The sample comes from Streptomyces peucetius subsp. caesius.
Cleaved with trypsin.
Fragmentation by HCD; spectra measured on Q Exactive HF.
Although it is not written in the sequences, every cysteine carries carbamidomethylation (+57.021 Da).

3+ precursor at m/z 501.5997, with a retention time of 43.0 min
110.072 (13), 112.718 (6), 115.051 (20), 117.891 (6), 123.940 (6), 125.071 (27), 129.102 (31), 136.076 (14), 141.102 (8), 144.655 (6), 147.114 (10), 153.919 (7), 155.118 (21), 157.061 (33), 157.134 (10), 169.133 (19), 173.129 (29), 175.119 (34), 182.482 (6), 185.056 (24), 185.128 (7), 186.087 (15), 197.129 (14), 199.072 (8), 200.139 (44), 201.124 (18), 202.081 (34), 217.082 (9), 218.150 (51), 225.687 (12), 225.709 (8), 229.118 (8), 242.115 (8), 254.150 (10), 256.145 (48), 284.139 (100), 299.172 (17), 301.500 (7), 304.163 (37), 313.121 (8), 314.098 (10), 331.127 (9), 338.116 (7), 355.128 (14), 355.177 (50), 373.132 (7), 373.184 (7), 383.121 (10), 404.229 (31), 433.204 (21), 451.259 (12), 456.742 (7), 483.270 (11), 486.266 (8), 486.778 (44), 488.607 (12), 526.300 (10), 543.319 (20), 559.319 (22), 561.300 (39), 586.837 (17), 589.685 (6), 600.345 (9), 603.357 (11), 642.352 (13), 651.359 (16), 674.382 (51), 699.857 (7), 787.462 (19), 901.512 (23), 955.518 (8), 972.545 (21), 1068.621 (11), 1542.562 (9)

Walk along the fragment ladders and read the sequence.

The 3+ precursor ion, m/z 501.5997, has neutral mass 1501.777 Da.

The y ladder begins at 19.018 (water plus a proton) and is read from the C-terminus:
y1 175.119: +156.101 = R
y2 304.163: +129.044 = E
y3 433.204: +129.041 = E
y4 561.300: +128.096 = K
y5 674.382: +113.082 = L/I
y6 787.462: +113.080 = L/I
y7 901.512: +114.050 = N
y8 972.545: +71.033 = A
Subtracting the last y ion from MH+: 530.24 = unidentified residues

In the b series, reading runs from the N-terminus and begins at a proton (1.007):
b2 202.081: +201.074 = a gap that may be N + S (this step gives no order)
b3 331.127: +129.046 = E

b 331.127 plus y 972.545 differs from the neutral mass plus two protons by 200.12 = a gap that may be L/I + S, or T + V (this step gives no order)

What the steps support is [gap 201.074]E[gap 200.12]ANLLKEER; they leave the rest open. L stands for leucine or isoleucine, which have the same mass.

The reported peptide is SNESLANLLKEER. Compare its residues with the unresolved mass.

Gap 201.074 -> SN (201.075)
Gap 200.12 -> SL (200.116)
Whole peptide: calculated 1501.774 Da, measured 1501.777.

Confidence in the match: very strong
Fragment matches: 674.382 y5 | 486.778 y8++ | 561.300 y4 | 304.163 y2 | 175.119 y1 | 202.081 b2 | 185.056 b2-NH3 | 901.512 y7 | 972.545 y8 | 433.204 y3 | 543.319 y9++ | 787.462 y6 | 299.172 int(LAN) | 586.837 y10++ | 651.359 y11++ | 642.352 y11-H2O++ | 451.259 y7++ | 314.098 b3-NH3 | 331.127 b3 | 955.518 y8-NH3 | 699.857 y12-NH3++